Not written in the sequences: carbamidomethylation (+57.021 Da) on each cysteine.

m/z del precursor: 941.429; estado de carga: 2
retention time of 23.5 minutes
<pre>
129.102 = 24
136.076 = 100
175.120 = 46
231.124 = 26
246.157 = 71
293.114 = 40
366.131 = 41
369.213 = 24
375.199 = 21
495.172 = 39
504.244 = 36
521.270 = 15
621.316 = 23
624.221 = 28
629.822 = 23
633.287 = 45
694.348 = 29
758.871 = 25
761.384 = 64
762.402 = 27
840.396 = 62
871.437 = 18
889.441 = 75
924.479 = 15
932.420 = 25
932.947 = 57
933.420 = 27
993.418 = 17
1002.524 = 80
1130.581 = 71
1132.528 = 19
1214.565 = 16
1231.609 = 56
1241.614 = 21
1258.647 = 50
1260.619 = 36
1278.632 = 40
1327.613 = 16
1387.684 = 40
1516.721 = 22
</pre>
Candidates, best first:
1. SDYEEQQLQKEEEAR	99%
PTMs: none
Molecular formula: C77H120N22O33
Bond coverage: 13 of 14
Source protein: RNA demethylase ALKBH5 (ALKBH5, Q6P6C2)
Position in protein: 69-83
Protein's organism: Homo sapiens
Order taken from the database: S1-D2
Peak assignments:
immonium Y 136.076
y1 175.120
y2 246.157
int. YE 293.114
b3 366.131
y3 375.199
b4 495.172
y4 504.244
y10-17^2+ 621.316
b5 624.221
y10^2+ 629.822
y5 633.287
y11^2+ 694.348
y12^2+ 758.871
y6 761.384
y13^2+ 840.396
y7-18 871.437
y7 889.441
precursor-18^2+ 932.420
b8 993.418
y8 1002.524
y9 1130.581
y10-17 1241.614
y10 1258.647
y11 1387.684
y12 1516.721

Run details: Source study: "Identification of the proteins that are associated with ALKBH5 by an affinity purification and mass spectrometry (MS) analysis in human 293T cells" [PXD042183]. Origin (species): Homo sapiens. Sample conditions: strain: HEK293T; material: nuclear extract; genotype: overexpression of HA-tagged ALKBH5; treatment: anti-HA affinity purification (bait HA-ALKBH5); medium: DMEM with 10% fetal bovine serum; extract: anti-HA immunoprecipitate, in-gel. Protein cleavage by trypsin. The peptide ions were fragmented by HCD; the mass spectrometer was Q Exactive.